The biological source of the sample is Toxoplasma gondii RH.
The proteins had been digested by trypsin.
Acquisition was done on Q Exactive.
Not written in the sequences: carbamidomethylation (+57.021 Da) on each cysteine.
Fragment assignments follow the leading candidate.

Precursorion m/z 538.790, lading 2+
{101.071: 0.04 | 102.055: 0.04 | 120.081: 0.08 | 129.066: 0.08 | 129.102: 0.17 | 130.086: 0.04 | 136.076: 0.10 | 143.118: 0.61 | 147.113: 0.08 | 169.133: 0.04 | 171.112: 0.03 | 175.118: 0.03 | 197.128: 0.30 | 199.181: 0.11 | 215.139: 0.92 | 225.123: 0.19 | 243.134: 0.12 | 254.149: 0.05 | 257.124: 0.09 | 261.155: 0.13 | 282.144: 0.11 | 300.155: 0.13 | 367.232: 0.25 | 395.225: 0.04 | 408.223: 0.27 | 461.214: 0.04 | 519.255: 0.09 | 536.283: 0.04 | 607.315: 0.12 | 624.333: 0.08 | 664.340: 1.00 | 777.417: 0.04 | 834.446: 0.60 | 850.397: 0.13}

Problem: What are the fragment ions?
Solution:
147.113  y1 +K
261.155  y3 +GG
408.223  y4 +F
536.283  y5 +Q
607.315  y6 +A
664.340  y7 +G
834.446  y9 +GI
243.134  b2 +EI
300.155  b3 +G
129.102  y1-H2O
130.086  y1-NH3
519.255  y5-NH3
225.123  b2-H2O
282.144  b3-H2O
395.225  b4-H2O
102.055  a1
215.139  a2
129.066  int GA
143.118  int IG-CO
171.112  int IG
257.124  int GAQ
101.071  imm. Q
120.081  imm. F

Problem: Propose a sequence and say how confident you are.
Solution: EIGIGAQFGGK 99%

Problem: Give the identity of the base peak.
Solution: The ion y7 accounts for m/z 664.340: the last 7 residues (GAQFGGK), charge 1+.